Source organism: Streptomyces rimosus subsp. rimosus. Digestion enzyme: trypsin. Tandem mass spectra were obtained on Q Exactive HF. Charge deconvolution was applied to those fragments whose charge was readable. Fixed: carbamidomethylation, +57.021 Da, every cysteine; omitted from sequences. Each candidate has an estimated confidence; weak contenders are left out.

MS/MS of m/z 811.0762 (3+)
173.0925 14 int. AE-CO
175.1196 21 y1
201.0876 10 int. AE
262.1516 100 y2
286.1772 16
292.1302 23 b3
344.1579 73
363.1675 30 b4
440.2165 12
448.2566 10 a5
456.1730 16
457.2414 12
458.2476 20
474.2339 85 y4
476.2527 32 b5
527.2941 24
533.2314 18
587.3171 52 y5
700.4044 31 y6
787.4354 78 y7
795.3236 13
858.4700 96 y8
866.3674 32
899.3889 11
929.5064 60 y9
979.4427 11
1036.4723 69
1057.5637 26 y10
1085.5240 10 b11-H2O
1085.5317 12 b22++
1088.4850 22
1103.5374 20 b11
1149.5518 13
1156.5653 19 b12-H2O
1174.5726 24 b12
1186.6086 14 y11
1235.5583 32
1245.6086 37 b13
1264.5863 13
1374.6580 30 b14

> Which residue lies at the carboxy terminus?
R = arginine.

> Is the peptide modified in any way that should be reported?
No modification to report.

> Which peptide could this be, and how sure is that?
* GAYALKPEEGSAAEQAASLLPDSR: confident, 99%

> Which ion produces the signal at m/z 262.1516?
That's y2 at m/z 262.1516, in other words the last 2 residues (SR), charge 1+.

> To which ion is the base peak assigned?
m/z 262.1516 is assigned as y2, that is, the last 2 residues (SR), charge 1+.

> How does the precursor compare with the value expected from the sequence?
The theoretical m/z is 811.0748, which gives an error of +1.7 ppm.

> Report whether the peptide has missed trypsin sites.
Zero missed sites.